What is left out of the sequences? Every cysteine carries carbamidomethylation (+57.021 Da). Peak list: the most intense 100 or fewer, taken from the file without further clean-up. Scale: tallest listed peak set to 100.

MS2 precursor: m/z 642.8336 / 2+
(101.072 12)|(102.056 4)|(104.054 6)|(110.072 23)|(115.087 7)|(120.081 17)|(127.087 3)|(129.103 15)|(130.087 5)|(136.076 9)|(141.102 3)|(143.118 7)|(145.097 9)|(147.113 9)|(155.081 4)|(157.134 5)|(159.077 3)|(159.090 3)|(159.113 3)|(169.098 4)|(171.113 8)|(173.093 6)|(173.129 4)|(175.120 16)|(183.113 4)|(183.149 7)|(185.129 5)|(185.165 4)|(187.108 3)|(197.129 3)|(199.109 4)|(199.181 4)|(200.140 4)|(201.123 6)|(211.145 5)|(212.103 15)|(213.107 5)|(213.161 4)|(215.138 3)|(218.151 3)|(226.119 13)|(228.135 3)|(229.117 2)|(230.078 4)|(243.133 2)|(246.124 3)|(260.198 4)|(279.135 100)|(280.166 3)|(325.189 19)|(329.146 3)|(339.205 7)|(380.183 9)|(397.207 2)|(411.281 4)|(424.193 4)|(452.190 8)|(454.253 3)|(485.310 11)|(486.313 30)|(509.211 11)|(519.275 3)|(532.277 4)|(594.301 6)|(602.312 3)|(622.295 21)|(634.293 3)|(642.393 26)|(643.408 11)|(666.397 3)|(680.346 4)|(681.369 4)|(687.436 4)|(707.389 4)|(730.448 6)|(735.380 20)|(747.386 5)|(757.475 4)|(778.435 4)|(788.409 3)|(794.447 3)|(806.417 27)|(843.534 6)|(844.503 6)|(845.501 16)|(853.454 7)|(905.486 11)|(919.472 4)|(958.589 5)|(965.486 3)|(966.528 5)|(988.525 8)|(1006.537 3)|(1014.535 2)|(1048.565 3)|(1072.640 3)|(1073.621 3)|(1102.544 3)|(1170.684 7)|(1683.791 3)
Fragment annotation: 279.135: y(2) +PY | 380.183: y(3) +T | 452.190: b(5) | 509.211: b(6) +G | 622.295: b(7) +L | 735.380: b(8) +L | 806.417: b(9) +A | 905.486: b(10) +V | 1006.537: b(11) +T | 532.277: y(5)-H2O | 788.409: b(9)-H2O | 988.525: b(11)-H2O | 159.077: a(2) | 424.193: a(5) | 594.301: a(7) | 707.389: a(8) | 110.072: imm H | 136.076: imm Y
Peptide candidates:
  DAGAHGLLAVTPY - 99%
Modifications: none
Molecular formula: C58H89N15O18
Calculated mass: 1283.6510 Da
Precursor mass error: +1.3 ppm
Share of listed intensity explained: 35%
Neutral mass: 1283.653 Da
Order not fixed by the main ion series: D1-H5, P12-Y13

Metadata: Sample origin: Streptomyces rimosus subsp. rimosus. The sample: material: cells. Cleaved with trypsin. The instrument was Q Exactive HF. Charge deconvolution was applied to those fragments whose charge was readable.